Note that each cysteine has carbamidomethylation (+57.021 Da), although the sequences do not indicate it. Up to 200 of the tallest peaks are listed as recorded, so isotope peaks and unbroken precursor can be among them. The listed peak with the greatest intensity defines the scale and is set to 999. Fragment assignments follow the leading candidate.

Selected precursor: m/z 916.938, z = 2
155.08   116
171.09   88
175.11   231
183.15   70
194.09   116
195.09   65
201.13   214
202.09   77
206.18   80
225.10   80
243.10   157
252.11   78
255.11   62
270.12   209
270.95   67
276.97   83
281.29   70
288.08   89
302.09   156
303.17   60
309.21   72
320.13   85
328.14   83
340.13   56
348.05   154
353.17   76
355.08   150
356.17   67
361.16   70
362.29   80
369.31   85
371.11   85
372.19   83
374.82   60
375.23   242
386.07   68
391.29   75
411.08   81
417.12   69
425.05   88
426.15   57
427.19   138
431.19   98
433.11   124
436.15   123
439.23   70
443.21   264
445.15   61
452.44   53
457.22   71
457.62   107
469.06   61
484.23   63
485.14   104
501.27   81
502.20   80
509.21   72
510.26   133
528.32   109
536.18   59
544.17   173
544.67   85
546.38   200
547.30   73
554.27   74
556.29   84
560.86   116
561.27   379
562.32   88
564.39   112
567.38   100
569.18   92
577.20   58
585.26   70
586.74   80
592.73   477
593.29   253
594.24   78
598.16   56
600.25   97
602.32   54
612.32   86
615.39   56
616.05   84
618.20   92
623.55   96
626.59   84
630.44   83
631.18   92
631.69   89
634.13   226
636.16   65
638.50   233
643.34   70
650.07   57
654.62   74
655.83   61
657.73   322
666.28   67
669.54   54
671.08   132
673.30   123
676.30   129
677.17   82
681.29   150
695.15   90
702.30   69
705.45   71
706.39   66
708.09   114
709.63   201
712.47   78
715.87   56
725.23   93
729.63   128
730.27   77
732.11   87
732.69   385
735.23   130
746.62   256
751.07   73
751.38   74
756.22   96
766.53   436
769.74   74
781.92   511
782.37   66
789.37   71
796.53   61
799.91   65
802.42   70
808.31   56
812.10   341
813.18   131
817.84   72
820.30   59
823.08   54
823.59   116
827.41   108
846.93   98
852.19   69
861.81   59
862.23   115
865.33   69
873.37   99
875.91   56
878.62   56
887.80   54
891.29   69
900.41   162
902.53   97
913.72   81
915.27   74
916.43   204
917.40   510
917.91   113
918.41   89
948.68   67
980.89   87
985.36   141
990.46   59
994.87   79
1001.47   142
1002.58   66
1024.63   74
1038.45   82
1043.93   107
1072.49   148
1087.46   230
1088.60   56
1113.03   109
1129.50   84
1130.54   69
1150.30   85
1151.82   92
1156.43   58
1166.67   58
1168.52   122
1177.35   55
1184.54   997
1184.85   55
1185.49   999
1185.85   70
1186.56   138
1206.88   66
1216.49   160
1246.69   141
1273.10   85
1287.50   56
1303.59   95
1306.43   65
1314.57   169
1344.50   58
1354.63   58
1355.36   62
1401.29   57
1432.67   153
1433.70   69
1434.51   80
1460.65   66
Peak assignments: y1 at 175.11, y2 at 288.08, y3 at 375.23, y5 at 561.27, y6 at 676.30, y7 at 789.37, y9 at 990.46, y10 at 1087.46, y11 at 1184.54, y11++ at 592.73, y12++ at 657.73, y13 at 1460.65, y14++ at 766.53, y16++ at 873.37, b2 at 201.13, b3 at 302.09, b2-H2O at 183.15, b6-H2O at 631.18, y5 13C at 562.32, y10 13C at 1088.60
Matches:
#1 SLTAM(+15.99)EPPNSLDADSIR [99%]
Modified residues: oxidation on M5; Calculated mass: 1831.8622 Da; Share of listed intensity explained: 19%; Backbone bonds with an ion: 14 of 16; Protein: Glucose-6-phosphate 1-dehydrogenase (zwf, Q118F3); Taxon: Trichodesmium erythraeum; Observed mass: 1831.861 Da; Residues whose order the peaks leave open: N9-S10, A13-D14

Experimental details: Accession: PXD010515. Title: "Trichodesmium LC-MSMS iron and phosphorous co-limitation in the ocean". The sample is from Trichodesmium erythraeum IMS101. Sample conditions: strain: IMS101. The peptides result from digestion with trypsin. Instrument for these spectra: Orbitrap Fusion. Expect fragment mass errors of up to 0.5 m/z.